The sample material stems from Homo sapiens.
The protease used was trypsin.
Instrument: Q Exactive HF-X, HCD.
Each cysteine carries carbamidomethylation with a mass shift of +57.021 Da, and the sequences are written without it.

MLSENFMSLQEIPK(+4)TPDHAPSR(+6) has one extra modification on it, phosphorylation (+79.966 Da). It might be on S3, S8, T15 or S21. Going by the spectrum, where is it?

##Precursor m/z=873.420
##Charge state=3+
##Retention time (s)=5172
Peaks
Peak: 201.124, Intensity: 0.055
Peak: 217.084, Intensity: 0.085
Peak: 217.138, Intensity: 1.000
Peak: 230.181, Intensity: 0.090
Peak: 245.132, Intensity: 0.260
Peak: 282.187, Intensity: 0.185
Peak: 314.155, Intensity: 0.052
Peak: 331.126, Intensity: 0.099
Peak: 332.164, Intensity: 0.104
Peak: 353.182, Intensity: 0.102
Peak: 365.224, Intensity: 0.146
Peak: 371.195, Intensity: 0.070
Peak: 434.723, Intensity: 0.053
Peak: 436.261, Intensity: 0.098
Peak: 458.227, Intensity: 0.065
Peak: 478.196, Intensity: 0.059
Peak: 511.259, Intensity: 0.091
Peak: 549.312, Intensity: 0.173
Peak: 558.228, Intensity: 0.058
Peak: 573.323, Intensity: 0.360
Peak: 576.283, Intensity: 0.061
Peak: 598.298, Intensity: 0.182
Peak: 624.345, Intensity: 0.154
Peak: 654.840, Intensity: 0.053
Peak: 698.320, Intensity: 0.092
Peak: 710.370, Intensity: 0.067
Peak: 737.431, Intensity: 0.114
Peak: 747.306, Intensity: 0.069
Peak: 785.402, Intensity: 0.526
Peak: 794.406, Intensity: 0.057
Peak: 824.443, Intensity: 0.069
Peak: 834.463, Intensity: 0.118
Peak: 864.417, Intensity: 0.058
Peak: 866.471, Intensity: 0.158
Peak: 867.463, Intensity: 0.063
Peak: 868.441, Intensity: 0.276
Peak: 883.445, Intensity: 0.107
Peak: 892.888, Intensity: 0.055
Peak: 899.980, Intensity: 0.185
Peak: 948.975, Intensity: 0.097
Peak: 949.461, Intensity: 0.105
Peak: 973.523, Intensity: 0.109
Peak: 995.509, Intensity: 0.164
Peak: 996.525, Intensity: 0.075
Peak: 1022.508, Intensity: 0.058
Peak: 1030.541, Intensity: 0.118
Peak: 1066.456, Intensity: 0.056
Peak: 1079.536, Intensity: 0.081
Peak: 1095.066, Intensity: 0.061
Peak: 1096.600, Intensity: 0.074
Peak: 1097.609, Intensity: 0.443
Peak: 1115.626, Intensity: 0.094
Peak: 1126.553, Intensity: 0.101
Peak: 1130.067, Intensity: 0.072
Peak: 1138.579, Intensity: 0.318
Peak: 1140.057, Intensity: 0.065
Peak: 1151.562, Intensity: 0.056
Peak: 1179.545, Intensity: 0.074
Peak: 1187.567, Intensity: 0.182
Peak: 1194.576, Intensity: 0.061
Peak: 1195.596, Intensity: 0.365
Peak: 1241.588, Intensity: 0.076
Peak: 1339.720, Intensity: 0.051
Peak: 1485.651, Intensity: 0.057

Checked against y3 at 365.224, y5 at 573.323 and y7 at 785.402: T15 fits, no fit for S21. Supporting ion data: y10++ at 598.298, y11++ at 654.840 and y10 at 1195.596. Fit: T15, not S8. What is seen for y10++ at 598.298, y15++ at 883.445 and y10 at 1195.596 fits T15 and does not fit S3. The modification sits at T15, so the peptide is MLSENFMSLQEIPK(+4)T(ph)PDHAPSR(+6).

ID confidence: very high, 99%
Assigned peaks: 365.22 = y3, 436.26 = y4, 573.32 = y5, 785.40 = y7, 1195.60 = y10, 598.30 = y10++, 654.84 = y11++, 883.45 = y15++, 948.98 = y16++, 1022.51 = y17++, 1079.54 = y18++, 1187.57 = y20++, 245.13 = b2, 332.16 = b3, 868.44 = y8-H3PO4, 434.72 = y8-H3PO4++, 1097.61 = y10-H3PO4, 549.31 = y10-H3PO4++, 1339.72 = y12-H3PO4, 834.46 = y15-H3PO4++, 899.98 = y16-H3PO4++, 973.52 = y17-H3PO4++, 1030.54 = y18-H3PO4++, 1095.07 = y19-H3PO4++, 1138.58 = y20-H3PO4++, 314.16 = b3-H2O, 558.23 = b5-NH3, 217.14 = a2, 201.12 = int. LS, 217.08 = int. SE, 230.18 = int. PK(+4), 331.13 = int. SEN, 353.18 = int. LQE-H2O, 371.20 = int. LQE, 458.23 = int. SLQE, 478.20 = int. SENF